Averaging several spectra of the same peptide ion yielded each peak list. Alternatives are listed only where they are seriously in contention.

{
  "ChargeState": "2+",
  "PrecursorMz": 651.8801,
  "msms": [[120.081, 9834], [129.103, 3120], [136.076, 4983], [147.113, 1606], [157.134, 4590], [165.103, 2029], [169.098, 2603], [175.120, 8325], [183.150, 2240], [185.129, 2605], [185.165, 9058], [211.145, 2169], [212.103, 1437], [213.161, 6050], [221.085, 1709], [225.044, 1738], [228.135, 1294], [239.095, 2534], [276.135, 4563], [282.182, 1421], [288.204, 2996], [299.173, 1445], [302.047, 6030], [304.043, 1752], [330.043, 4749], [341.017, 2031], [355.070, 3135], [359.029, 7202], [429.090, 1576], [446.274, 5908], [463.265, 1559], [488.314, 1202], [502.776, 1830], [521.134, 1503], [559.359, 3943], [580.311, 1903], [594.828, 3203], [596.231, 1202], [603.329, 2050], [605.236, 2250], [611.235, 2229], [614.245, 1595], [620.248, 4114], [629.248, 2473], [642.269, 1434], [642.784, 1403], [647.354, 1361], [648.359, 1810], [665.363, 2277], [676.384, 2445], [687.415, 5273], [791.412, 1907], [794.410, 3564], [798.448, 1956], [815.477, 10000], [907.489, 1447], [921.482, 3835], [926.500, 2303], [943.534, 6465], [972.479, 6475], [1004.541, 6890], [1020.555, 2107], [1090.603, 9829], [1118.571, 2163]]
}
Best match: VLFQQQLGTLR, 99%
Modifications: none | Chemical formula: C59H99N17O16 | Calculated monoisotopic mass: 1301.7456 Da | Backbone bonds with an ion: 8 of 10 | Taxon: Escherichia coli | Residues the ladder does not order: V1-L2, G8-T9
Fragment matches: 120.081 immonium F, 175.120 y1, 185.165 a2, 213.161 b2, 288.204 y2, 299.173 int(QLG), 446.274 y4, 463.265 y8-H2O^2+, 559.359 y5, 687.415 y6, 798.448 y7-NH3, 815.477 y7, 926.500 y8-NH3, 943.534 y8, 1090.603 y9

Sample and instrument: Taxon: Escherichia coli. Fragmented by HCD.